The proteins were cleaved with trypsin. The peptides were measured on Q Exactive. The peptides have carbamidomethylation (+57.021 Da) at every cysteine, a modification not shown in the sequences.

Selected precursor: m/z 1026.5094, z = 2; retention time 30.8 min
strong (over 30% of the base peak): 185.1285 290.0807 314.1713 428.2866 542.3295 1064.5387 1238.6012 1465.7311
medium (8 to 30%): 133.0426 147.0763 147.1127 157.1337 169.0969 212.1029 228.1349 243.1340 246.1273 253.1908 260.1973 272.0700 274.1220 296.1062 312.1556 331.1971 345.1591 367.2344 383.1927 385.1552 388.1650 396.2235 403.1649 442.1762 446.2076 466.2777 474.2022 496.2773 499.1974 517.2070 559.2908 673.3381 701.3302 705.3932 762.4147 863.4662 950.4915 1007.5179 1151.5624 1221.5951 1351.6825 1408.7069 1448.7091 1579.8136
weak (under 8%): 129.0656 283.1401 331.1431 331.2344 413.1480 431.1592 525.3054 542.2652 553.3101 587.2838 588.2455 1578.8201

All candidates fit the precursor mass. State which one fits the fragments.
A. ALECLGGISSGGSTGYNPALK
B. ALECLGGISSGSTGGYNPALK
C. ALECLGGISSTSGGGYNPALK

Option A: ALECLGGISSGGSTGYNPALK.

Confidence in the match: 0.99
What each peak is: 133.04 = imm C(cam) | 147.11 = y1 | 157.13 = a2 | 169.10 = int PA | 185.13 = b2 | 212.10 = int NP | 228.13 = int LGG | 243.13 = int LE | 246.13 = int CL-CO | 260.20 = y2 | 272.07 = int EC-H2O | 274.12 = int CL | 283.14 = int NPA | 290.08 = int EC | 314.17 = b3 | 331.14 = int CLG | 331.23 = y3 | 385.16 = int LEC-H2O | 388.17 = int CLGG | 396.22 = int NPAL | 403.16 = int LEC | 428.29 = y4 | 446.21 = a4 | 474.20 = b4 | 525.31 = y5-NH3 | 542.33 = y5 | 559.29 = a5 | 587.28 = b5 | 673.34 = a7 | 701.33 = b7 | 705.39 = y6 | 762.41 = y7 | 863.47 = y8 | 950.49 = y9 | 1007.52 = y10 | 1064.54 = y11 | 1151.56 = y12 | 1238.60 = y13 | 1351.68 = y14 | 1408.71 = y15 | 1448.71 = y16-NH3 | 1465.73 = y16 | 1578.82 = y17 | 1579.81 = y17 isotope